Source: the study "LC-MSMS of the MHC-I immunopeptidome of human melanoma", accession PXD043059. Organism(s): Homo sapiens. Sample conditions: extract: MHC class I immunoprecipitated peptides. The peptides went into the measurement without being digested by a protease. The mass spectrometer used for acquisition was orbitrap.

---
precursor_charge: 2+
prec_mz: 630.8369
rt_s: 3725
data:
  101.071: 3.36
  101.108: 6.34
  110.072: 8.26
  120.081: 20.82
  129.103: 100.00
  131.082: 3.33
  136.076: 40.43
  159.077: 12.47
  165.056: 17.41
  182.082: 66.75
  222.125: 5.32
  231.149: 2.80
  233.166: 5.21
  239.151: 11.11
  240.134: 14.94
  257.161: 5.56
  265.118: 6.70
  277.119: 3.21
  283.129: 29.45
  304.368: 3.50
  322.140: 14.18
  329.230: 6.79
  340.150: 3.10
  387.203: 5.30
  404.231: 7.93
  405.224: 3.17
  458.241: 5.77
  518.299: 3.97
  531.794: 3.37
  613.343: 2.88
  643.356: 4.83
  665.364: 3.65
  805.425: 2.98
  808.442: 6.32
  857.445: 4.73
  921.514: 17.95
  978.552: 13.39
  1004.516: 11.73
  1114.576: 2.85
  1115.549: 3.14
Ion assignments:
y(1) +Y: 182.082
y(2) +T: 283.129
y(3) +G: 340.150
y(7): 857.445
y(8) +F: 1004.516
b(2) +KQ: 257.161
b(3) +F: 404.231
b(6) +KEF: 808.442
b(7) +L: 921.514
b(8) +G: 978.552
y(2)-H2O: 265.118
y(3)-H2O: 322.140
y(9)-H2O: 1114.576
y(9)-NH3: 1115.549
b(2)-H2O: 239.151
b(2)-NH3: 240.134
b(3)-NH3: 387.203
b(5)-H2O: 643.356
b(9)-NH3++: 531.794
a(1): 101.108
int(GT-CO): 131.082
int(GT): 159.077
int(EF): 277.119
int(KEFL): 518.299
imm Q: 101.071
imm F: 120.081
imm Y: 136.076
Rank 1: KQFKEFLGTY
Posterior probability: 0.99
Mass error: +3.3 ppm | Explained intensity: 66% | Bonds covered: 6 of 9 | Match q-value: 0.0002 | Protein match: Mitochondrial import inner membrane translocase subunit Tim9 (TIMM9, Q9Y5J7) | Protein positions: 12-21 | Taxon: Homo sapiens | Order taken from the database: K1-Q2, K4-F6